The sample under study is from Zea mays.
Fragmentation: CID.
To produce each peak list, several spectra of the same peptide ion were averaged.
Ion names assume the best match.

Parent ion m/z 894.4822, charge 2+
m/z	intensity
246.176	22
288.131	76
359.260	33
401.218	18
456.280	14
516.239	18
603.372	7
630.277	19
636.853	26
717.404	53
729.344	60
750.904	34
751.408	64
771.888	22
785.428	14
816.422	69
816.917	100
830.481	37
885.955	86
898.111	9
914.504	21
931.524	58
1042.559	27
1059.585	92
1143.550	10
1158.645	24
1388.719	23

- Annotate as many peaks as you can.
  246.18: y2, 359.26: y3, 717.40: y6, 830.48: y7, 931.52: y8, 1059.59: y9, 1158.65: y10, 636.85: y11^2, 750.90: y13^2, 816.42: y14^2, 288.13: b3, 401.22: b4, 516.24: b5, 630.28: b6, 729.34: b7, 771.89: b14^2, 456.28: y4-H2O, 914.50: y8-NH3, 1042.56: y9-NH3, 885.96: parent-NH3^2, 816.92: y14^2 M+1

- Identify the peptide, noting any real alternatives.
  GVMLDNVQTLDKDLVK (confidence 0.99)

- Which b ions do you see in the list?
  b3, b4, b5, b6, b7 and b14.

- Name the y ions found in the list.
  y2, y3, y6, y7, y8, y9, y10, y11, y13 and y14.

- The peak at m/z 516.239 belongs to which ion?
  Ion b5 is the peak at m/z 516.239: the first 5 residues (GVMLD), charge 1+.